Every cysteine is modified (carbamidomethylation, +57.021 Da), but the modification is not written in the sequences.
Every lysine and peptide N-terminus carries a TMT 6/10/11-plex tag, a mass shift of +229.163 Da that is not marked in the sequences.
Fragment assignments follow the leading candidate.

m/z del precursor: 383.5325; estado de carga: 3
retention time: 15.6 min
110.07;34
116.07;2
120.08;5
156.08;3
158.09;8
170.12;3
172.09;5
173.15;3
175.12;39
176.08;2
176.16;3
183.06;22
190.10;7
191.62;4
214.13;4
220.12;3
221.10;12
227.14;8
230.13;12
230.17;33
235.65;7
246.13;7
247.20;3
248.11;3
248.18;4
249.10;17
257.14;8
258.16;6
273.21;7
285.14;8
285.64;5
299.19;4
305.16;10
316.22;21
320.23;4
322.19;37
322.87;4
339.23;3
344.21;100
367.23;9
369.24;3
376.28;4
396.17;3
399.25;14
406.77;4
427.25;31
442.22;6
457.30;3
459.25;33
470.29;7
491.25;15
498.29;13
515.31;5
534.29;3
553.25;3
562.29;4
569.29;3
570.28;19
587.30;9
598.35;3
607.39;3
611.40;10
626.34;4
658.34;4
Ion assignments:
b1: 344.21
y1: 175.12
y2: 322.19
imm. H: 110.07
intact tag: 230.17
y3: 459.25
b2-CH4SO: 427.25
a1: 316.22
y4-NH3: 570.28
b2: 491.25
b3-CH4SO: 498.29
y3^2: 230.13
y2-NH3: 305.16
y4: 587.30
internal-HF-CO: 257.14
y1-NH3: 158.09
internal-HF: 285.14
y3-NH3: 442.22
imm. F: 120.08
y4-NH3^2: 285.64
b4-CH4SO: 626.34
b3: 562.29
y5: 658.34
a3: 534.29
y5^3: 220.12
y4-H2O: 569.29
Possible peptides: {"NM(+15.99)AQHFR": 0.99}
Modifications: oxidation on M2
Formula: C46[13C]4H78N15[15N]O13S
Mass error: -0.2 ppm
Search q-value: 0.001
Protein match: 1-phosphatidylinositol 4,5-bisphosphate phosphodiesterase gamma-1 (Plcg1, Q62077)
Protein positions: 424-430
Protein's organism: Mus musculus
Observed mass: 1147.576 Da

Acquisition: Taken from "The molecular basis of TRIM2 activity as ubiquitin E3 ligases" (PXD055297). The study covers Homo sapiens and Mus musculus. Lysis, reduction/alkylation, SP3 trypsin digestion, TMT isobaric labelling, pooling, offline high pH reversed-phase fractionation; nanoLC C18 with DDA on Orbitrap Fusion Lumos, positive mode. Digestion was done with trypsin. Fragmented using HCD.